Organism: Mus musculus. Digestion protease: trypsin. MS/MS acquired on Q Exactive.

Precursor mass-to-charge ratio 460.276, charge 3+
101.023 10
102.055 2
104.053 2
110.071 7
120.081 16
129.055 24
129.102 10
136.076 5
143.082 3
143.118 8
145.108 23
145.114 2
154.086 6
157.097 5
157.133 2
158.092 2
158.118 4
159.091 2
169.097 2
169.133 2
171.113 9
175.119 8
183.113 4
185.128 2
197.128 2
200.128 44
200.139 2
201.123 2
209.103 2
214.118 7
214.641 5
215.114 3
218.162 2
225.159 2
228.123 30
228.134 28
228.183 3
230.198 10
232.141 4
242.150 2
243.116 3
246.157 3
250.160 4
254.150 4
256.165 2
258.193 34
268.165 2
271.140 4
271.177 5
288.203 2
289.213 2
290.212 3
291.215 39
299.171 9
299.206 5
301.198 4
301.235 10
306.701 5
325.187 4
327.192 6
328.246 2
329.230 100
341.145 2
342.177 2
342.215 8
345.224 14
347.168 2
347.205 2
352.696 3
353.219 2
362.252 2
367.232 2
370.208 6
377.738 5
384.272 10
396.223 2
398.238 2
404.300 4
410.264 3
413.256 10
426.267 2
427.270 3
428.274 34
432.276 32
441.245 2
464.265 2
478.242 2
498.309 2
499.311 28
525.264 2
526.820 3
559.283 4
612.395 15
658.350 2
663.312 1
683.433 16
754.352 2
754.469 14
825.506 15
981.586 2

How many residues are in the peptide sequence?
It has 12 residues.

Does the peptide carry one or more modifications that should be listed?
Yes, report an iTRAQ 4-plex tag on the N-terminus.

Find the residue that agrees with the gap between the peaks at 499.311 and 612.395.
The spacing of 113.084 matches leucine or isoleucine (L/I), whose residue mass is 113.084.

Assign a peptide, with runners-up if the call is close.
[iTRAQ4plex]-SPGGPRALAPRR
Confidence: confident

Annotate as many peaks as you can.
y3 at 428.27, y4 at 499.31, tag ion at 145.11, y6 at 683.43, y5 at 612.40, y1 at 175.12, y5(2+) at 306.70, y3(2+) at 214.64, y4(2+) at 250.16, b1 at 232.14, a2 at 301.20, y3-H2O at 410.26, y1-NH3 at 158.09